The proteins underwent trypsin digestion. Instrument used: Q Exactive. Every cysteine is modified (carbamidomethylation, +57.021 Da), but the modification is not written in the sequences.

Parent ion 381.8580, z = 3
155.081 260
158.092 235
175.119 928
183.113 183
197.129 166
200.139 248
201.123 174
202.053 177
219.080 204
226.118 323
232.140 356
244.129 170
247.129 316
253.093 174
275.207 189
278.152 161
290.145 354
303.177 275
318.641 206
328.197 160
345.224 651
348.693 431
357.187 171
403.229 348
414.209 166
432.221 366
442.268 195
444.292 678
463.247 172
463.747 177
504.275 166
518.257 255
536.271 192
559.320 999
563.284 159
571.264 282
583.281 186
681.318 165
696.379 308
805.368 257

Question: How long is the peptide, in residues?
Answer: Its length is 11 residues.

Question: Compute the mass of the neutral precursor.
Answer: Neutral mass = 3 × (m/z − 1.00728) = 1142.552 Da.

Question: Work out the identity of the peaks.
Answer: [(559.320, "y5"), (175.119, "y1"), (444.292, "y4"), (345.224, "y3"), (348.693, "y6++"), (232.140, "y2"), (226.118, "b3-CH4SO"), (696.379, "y6"), (155.081, "b2-CH4SO"), (158.092, "y1-NH3"), (219.080, "b2"), (463.747, "y9++ M+1"), (253.093, "int(HD)"), (463.247, "y9++"), (328.197, "y3-NH3")]

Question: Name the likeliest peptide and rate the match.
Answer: AM(ox)AGTHDVLGR - 0.99

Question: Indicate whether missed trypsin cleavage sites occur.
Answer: Missed sites: 0.

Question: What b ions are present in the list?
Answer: b2.

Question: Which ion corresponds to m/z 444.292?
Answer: m/z 444.292 represents y4, namely the last 4 residues (VLGR), charge 1+.

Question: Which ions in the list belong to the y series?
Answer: y1, y2, y3, y4, y5, y6 and y9.